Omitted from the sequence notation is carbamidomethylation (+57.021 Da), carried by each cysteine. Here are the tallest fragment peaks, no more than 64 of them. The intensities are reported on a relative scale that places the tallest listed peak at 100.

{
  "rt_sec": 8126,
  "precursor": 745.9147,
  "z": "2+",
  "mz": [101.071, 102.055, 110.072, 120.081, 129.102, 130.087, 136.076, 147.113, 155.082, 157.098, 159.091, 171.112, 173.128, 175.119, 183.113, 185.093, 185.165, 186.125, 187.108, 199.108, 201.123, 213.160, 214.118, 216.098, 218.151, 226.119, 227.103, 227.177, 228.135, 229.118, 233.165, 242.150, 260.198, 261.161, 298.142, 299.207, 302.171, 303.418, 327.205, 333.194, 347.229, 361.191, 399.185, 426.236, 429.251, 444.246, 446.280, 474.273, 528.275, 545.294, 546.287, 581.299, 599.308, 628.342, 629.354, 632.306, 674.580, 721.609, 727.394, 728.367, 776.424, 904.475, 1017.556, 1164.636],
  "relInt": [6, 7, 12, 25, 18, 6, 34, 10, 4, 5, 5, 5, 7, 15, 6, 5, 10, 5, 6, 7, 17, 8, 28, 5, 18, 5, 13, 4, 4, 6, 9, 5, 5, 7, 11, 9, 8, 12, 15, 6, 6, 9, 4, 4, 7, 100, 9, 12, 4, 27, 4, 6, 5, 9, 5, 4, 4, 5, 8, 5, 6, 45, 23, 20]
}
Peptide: GGVLFIGANESVSLK, probability 99%
Modified residues: none; Elemental formula: C67H111N17O21; Calculated mass: 1489.8140 Da; Error: +0.5 ppm; Intensity explained: 35%; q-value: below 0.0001; Species: Homo sapiens; Stretches of unproven order: G1-V3, G7-A8, N9-V12
What each peak is: imm. E at 102.055 | imm. F at 120.081 | y_1-H2O at 129.102 | y_1-NH3 at 130.087 | y_1 at 147.113 | a_3 at 186.125 | b_3 at 214.118 | internal IGA at 242.150 | y_2 at 260.198 | a_4 at 299.207 | b_4 at 327.205 | y_3 at 347.229 | a_5 at 446.280 | b_5 at 474.273 | y_7 at 776.424 | y_9 at 904.475 | y_10 at 1017.556 | y_11 at 1164.636

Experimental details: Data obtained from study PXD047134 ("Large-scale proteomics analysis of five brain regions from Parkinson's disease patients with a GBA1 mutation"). Sample organism: Homo sapiens. Digestion was done with trypsin. Tandem mass spectra were obtained on Q Exactive HF by means of HCD fragmentation.